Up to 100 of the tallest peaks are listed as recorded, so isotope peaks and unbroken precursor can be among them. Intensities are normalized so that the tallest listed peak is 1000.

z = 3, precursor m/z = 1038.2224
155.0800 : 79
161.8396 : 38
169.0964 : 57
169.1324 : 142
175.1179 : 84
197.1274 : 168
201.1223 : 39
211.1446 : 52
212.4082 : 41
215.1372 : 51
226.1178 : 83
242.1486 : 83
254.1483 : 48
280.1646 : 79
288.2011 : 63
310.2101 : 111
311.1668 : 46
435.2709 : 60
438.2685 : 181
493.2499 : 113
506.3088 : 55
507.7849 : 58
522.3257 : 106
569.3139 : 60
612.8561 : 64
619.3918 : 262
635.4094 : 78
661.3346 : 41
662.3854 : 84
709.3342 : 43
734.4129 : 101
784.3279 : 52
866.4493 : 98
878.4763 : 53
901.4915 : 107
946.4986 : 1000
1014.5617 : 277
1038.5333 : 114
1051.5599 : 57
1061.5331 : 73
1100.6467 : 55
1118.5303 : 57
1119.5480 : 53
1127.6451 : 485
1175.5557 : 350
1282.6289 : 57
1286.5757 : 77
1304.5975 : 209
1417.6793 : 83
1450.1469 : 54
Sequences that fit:
1) VAHANPPTLLLPVLQMLEGGDPDDLAFLR: 0.99
Theoretical neutral mass: 3111.6427 Da; Precursor mass error: +0.9 ppm; Explained intensity: 80%; Cleavages seen: 18 of 28; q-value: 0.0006; Measured neutral mass: 3111.645 Da
Peak labels:
- 169.1324: internal PV-CO
- 175.1179: y(1)+
- 197.1274: internal PV
- 211.1446: internal LP
- 215.1372: internal TL
- 242.1486: internal LQ
- 288.2011: y(2)+
- 310.2101: internal LPV
- 435.2709: y(3)+
- 438.2685: internal PVLQ
- 493.2499: b(5)+
- 506.3088: y(4)+
- 507.7849: b(10)++
- 522.3257: internal PPTLL
- 612.8561: b(12)++
- 619.3918: y(5)+
- 635.4094: internal PPTLLL
- 662.3854: b(13)++
- 709.3342: y(13)++
- 734.4129: y(6)+
- 901.4915: b(9)+
- 946.4986: y(8)+
- 1014.5617: b(10)+
- 1061.5331: y(9)+
- 1118.5303: y(10)+
- 1127.6451: b(11)+
- 1175.5557: y(11)+
- 1286.5757: y(12)-H2O+
- 1304.5975: y(12)+
- 1417.6793: y(13)+

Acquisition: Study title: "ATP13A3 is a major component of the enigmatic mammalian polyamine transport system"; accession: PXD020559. Source species: Cricetulus griseus. Conditions of this sample: strain: CHO cells; material: cells; extract: membrane fraction. Protease: trypsin. What were the spectra measured on? Q Exactive HF. Note that fragments of known charge are reported as if singly charged.